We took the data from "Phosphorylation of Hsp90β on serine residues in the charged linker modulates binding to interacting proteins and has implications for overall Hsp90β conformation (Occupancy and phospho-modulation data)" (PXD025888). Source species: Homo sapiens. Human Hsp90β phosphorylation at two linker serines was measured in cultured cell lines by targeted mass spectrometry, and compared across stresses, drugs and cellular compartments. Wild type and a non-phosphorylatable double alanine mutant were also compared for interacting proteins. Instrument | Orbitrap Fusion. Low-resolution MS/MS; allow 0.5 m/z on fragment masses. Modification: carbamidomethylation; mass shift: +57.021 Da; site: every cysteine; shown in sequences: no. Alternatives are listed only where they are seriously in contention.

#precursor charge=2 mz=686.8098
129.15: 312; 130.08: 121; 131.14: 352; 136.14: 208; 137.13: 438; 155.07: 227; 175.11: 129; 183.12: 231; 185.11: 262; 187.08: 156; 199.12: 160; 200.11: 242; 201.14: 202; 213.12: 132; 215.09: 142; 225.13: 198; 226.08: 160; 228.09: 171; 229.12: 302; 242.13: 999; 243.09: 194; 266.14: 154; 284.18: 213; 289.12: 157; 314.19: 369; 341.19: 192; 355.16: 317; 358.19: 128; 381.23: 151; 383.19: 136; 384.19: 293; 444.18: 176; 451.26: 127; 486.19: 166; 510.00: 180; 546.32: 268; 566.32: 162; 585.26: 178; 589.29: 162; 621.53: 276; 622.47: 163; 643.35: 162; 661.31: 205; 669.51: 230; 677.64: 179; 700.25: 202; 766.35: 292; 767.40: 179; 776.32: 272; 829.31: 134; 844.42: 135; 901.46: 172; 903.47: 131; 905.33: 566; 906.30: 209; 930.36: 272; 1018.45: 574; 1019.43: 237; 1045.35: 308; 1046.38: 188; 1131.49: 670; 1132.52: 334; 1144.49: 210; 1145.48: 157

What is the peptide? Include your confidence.
IDVDTEDVGDER(+10.01) (almost certain)

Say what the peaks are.
314.19 is y2, 1045.35 is y9, 229.12 is b2, 930.36 is y8, 185.11 is y1, 1144.49 is y10, 700.25 is y6, 1046.38 is y9 iso1, 585.26 is y5, 486.19 is y4, 1145.48 is y10 iso1, 829.31 is y7

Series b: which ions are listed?
b2.

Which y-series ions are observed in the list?
y1, y2, y4, y5, y6, y7, y8, y9 and y10.